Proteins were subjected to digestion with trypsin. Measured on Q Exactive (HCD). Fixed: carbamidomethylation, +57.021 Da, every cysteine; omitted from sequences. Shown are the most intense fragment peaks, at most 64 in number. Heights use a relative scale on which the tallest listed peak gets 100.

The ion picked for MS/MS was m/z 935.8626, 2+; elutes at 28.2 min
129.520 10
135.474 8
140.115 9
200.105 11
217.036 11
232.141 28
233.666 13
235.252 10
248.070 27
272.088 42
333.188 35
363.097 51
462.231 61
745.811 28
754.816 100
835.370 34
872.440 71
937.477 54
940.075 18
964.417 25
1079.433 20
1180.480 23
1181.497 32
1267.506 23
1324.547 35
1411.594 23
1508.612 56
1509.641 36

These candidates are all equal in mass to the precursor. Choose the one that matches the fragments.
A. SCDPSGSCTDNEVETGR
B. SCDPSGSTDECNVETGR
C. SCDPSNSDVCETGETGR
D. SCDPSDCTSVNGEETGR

Choice B, SCDPSGSTDECNVETGR. The b and y ion matches total 11 for A, 14 for B, 9 for C and 9 for D.

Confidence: 99%
Fragment assignments: 232.141: y2, 333.188: y3, 462.231: y4, 835.370: y7, 964.417: y8, 1079.433: y9, 1180.480: y10, 1267.506: y11, 1324.547: y12, 1411.594: y13, 1508.612: y14, 754.816: y14++, 248.070: b2, 363.097: b3, 745.811: y14-H2O++